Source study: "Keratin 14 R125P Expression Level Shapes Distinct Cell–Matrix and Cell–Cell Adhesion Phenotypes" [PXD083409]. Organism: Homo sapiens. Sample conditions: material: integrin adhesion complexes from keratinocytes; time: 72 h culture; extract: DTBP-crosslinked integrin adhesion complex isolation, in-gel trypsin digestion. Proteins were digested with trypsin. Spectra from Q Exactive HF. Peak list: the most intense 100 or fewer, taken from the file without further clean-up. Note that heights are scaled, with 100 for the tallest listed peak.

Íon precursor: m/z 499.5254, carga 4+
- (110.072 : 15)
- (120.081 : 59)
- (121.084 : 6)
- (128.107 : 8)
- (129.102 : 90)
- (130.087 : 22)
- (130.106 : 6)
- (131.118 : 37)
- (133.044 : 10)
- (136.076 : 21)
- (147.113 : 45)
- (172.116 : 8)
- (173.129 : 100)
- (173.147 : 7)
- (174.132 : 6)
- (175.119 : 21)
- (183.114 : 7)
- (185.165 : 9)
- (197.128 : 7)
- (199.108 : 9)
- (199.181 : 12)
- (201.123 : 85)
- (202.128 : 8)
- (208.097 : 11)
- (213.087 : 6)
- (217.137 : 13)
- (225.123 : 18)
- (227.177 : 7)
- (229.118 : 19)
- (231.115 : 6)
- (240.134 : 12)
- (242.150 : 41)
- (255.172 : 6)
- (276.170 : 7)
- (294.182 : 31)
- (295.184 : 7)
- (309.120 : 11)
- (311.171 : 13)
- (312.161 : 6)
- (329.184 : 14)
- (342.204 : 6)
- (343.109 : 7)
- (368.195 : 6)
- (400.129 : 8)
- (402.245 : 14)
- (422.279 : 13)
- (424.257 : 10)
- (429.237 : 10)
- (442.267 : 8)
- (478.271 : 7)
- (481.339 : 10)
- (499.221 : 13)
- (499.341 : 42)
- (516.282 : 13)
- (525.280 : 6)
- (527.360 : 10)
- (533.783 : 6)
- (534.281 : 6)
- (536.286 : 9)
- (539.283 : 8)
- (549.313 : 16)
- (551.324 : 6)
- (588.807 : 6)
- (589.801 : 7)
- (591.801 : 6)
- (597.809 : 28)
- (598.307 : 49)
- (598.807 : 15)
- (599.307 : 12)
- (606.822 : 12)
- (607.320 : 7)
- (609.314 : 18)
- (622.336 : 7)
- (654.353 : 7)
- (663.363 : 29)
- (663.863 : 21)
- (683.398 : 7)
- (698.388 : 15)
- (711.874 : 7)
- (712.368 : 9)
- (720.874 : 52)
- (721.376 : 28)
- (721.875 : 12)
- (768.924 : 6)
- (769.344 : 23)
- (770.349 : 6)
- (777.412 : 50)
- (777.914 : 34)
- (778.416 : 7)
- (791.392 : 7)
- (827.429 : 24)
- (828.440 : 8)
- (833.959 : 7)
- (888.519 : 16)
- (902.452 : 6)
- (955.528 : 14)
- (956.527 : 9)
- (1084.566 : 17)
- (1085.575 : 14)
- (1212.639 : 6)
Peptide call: IQSLLDIQEKEFEKFK (confidence 99%)
Modifications: none | Molecular formula: C92H147N21O28 | Intensity explained: 70% | Bond coverage: 14 of 15 | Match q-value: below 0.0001 | Species: Homo sapiens | Measured neutral mass: 1994.072 Da
Matched peaks:
imm(F)	120.08
imm(F) isotope	121.08
y1-H2O	129.10
y1-NH3	130.09
y1-H2O isotope	130.11
y1	147.11
internal SL-CO	173.13
internal SL-CO isotope	174.13
internal SL-H2O	183.11
internal LL-CO	199.18
internal SL	201.12
internal SL isotope	202.13
b2-NH3	225.12
internal LL	227.18
internal LD	229.12
b2	242.15
y2-H2O	276.17
y2	294.18
y2 isotope	295.18
b3-H2O	311.17
b3-NH3	312.16
b3	329.18
internal LLD	342.20
y3	422.28
b4-H2O	424.26
internal SLLD	429.24
b4	442.27
y7^2+	478.27
y8-H2O^2+	533.78
y8-NH3^2+	534.28
y4	551.32
y9-H2O^2+	597.81
y9-NH3^2+	598.31
y9-NH3^2+ isotope	598.81
y9-NH3^2+ 2nd isotope	599.31
y9^2+	606.82
y9^2+ isotope	607.32
y10-H2O^2+	654.35
y10^2+	663.36
y10^2+ isotope	663.86
y5	698.39
y11-H2O^2+	711.87
y11-NH3^2+	712.37
y11^2+	720.87
y11^2+ isotope	721.38
y11^2+ 2nd isotope	721.88
y12^2+	777.41
y12^2+ isotope	777.91
y12^2+ 2nd isotope	778.42
y6	827.43
y6 isotope	828.44
y13^2+	833.96
y7	955.53
y7 isotope	956.53
y8	1084.57
y8 isotope	1085.58
y9	1212.64